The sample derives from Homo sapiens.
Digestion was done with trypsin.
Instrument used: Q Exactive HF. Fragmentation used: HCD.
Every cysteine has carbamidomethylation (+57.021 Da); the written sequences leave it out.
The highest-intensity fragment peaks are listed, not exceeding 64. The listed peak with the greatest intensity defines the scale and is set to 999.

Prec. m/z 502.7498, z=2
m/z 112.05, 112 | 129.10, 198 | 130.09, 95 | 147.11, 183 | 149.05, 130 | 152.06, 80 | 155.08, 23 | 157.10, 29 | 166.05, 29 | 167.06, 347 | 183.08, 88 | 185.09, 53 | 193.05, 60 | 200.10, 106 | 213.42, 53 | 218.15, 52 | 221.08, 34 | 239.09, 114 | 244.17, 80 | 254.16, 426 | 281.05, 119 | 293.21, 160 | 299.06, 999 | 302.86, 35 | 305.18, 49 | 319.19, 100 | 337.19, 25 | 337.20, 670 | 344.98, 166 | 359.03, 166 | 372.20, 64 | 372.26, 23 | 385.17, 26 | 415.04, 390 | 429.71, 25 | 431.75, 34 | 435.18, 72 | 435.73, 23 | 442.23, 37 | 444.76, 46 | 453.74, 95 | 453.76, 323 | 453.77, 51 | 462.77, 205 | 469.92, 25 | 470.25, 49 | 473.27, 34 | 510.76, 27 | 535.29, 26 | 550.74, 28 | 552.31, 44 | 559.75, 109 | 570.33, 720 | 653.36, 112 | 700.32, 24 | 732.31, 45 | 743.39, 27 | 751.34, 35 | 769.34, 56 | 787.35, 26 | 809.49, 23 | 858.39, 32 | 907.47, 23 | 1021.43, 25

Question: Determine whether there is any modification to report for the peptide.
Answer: Yes. Present: phosphorylation on T3.

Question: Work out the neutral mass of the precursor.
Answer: Subtract 1.00728 from the m/z and multiply the result by 2: 1003.485 Da.

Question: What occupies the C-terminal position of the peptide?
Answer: The residue is lysine (K).

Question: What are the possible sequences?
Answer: {"RPT[Phospho]PPASAK": 0.99}

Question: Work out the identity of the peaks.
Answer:
147.11 → y1
218.15 → y2
305.18 → y3
473.27 → y5
570.33 → y6
751.34 → y7
254.16 → b2
435.18 → b3
700.32 → b6
787.35 → b7
858.39 → b8
129.10 → y1-H2O
130.09 → y1-NH3
552.31 → y6-H2O
653.36 → y7-H3PO4
337.20 → b3-H3PO4
769.34 → b7-H2O
385.17 → b7-H2O(2+)
453.76 → precursor-H3PO4(2+)

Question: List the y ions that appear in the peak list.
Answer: y1, y2, y3, y5, y6 and y7.

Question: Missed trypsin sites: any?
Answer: No missed cleavages.

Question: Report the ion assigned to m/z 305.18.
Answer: m/z: 305.18 | Ion: y3 | Description: the last 3 residues (SAK), charge 1+

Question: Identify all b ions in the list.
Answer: b2, b3, b6, b7 and b8.